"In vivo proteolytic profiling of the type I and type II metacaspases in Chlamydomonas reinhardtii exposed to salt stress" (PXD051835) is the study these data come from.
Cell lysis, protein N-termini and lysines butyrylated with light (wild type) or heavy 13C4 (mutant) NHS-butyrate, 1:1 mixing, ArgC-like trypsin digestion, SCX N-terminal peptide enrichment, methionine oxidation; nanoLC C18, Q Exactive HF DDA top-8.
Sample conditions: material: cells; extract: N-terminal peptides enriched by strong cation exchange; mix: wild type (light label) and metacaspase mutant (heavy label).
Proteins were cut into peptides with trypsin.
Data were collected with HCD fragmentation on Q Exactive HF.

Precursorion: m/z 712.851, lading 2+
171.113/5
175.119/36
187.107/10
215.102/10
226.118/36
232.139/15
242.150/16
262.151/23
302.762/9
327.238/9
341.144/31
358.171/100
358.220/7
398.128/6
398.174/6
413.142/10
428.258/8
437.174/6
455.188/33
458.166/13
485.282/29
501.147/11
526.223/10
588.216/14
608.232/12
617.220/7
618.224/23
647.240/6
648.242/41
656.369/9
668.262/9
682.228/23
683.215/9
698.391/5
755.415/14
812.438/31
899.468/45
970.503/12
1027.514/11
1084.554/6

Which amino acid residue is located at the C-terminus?
Arginine, R.

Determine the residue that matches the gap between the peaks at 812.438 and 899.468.
The residue matching the gap of 87.030 is serine (S), residue mass 87.032.

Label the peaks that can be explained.
* 175.119 = y1
* 232.139 = y2
* 428.258 = y4
* 485.282 = y5
* 698.391 = y8
* 755.415 = y9
* 812.438 = y10
* 899.468 = y11
* 970.503 = y12
* 1027.514 = y13
* 1084.554 = y14
* 341.144 = b4
* 455.188 = b6
* 526.223 = b7
* 437.174 = b6-H2O

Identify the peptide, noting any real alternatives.
[Gln->pyro-Glu]-QTGAGGASGGGGVGPVGR
Match confidence: 0.99

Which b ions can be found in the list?
b4, b6 and b7.

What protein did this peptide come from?
Biogenesis of lysosome-related organelles complex 1 subunit 1 (CHLRE_01g021000v5, A0A2K3E616), residues 624 to 641.

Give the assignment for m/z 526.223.
m/z 526.223 is identified as b7, representing the first 7 residues (QTGAGGA), charge 1+.